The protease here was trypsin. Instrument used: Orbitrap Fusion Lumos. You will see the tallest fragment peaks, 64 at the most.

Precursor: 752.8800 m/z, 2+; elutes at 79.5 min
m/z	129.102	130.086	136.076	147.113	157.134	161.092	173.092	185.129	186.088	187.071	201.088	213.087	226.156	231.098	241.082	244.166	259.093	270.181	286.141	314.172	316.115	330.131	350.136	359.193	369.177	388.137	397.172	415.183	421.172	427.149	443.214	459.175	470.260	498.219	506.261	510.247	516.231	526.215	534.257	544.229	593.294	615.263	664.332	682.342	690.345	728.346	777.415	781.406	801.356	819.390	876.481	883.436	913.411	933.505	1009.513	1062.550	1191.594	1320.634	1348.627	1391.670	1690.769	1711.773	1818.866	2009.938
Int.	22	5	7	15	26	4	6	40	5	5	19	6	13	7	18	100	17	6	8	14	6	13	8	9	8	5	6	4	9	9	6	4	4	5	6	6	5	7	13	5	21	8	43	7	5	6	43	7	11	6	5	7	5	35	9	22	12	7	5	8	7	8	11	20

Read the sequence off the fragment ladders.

The neutral mass calculated from the precursor m/z 752.8800 and charge 2+ is 1503.745 Da.

y series, C-terminal end first, starting from the mass of water plus a proton (19.018):
y1 147.113: +128.095 = K
y2 244.166: +97.053 = P
y3 359.193: +115.027 = D
y4 506.261: +147.068 = F
y5 593.294: +87.033 = S
y6 664.332: +71.038 = A
y7 777.415: +113.083 = L/I
y8 876.481: +99.066 = V
y9 933.505: +57.024 = G
y10 1062.550: +129.045 = E
y11 1191.594: +129.044 = E
y12 1320.634: +129.040 = E
y13 1391.670: +71.036 = A
Subtracting the last y ion from MH+: 113.08 = L/I

b ladder as read from the N-terminus, with a proton (1.007) as the base:
b2 185.129: +184.122 = possibly A + L/I (order not shown)
b3 314.172: +129.043 = E
b4 443.214: +129.042 = E
b ion 728.346: +285.132 = possibly E + R, or V + W (order not shown)

Peptide match IAEEEGVIASFDPK; calc. mass 1503.746 Da. The ladders do not distinguish L from I.

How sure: confident, 99%
Peak assignments: 244.166 [y2], 777.415 [y7], 664.332 [y6], 185.129 [b2], 933.505 [y9], 157.134 [a2], 1062.550 [y10], 129.102 [y1-H2O], 593.294 [y5], 201.088 [int AE], 241.082 [int EE-H2O], 259.093 [int EE], 147.113 [y1], 314.172 [b3], 330.131 [int AEE], 226.156 [y2-H2O], 1191.594 [y11], 421.172 [int ASFD], 359.193 [y3], 1391.670 [y13], 350.136 [int SFD], 286.141 [int EGV], 1320.634 [y12], 231.098 [int EE-CO], 270.181 [int GVI], 506.261 [y4], 173.092 [int AE-CO], 316.115 [int EEG], 728.346 [b7], 213.087 [int DP], 443.214 [b4], 130.086 [y1-NH3], 876.481 [y8], 187.071 [int EG], 388.137 [int EEE], 415.183 [int EEGV], 459.175 [int AEEE]